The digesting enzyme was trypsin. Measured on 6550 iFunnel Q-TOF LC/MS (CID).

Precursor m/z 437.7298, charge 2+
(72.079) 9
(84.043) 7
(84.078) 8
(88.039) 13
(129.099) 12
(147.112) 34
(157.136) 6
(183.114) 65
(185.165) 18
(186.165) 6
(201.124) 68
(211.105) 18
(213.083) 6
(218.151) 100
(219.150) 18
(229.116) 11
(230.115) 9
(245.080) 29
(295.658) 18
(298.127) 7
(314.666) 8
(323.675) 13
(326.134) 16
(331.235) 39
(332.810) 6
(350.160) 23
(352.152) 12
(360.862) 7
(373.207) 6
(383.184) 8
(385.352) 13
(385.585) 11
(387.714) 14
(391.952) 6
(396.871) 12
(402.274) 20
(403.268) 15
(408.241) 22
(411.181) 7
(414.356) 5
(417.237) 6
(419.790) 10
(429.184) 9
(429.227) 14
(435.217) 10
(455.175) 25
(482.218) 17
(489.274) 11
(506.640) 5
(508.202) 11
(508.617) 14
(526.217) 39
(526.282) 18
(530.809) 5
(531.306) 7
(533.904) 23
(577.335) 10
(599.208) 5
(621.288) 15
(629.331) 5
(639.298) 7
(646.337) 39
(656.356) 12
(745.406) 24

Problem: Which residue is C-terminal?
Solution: K (lysine).

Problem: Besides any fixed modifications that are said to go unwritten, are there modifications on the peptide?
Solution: The answer is no.

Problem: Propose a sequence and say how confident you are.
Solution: EVDEAIAK (high)

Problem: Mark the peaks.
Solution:
72.079  immonium V
88.039  immonium D
147.112  y1
201.124  a2
211.105  b2-H2O
218.151  y2
229.116  b2
314.666  y6-H2O++
323.675  y6++
326.134  b3-H2O
331.235  y3
373.207  y7++
402.274  y4
455.175  b4-H2O
526.217  b5-H2O
531.306  y5
639.298  b6-H2O
646.337  y6
745.406  y7

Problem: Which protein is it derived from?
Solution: Pyruvate dehydrogenase E1 component subunit alpha (L484_027852, W9RNK6, Morus notabilis), residues 279 to 286 (other genes whose proteins hold it: 1).

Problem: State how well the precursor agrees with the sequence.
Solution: The calculated m/z comes out at 437.7295, for an error of +0.8 ppm.

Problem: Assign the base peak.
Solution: m/z 218.151 is labelled y2, which refers to the last 2 residues (AK), charge 1+.

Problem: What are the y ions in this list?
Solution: y1, y2, y3, y4, y5, y6 and y7.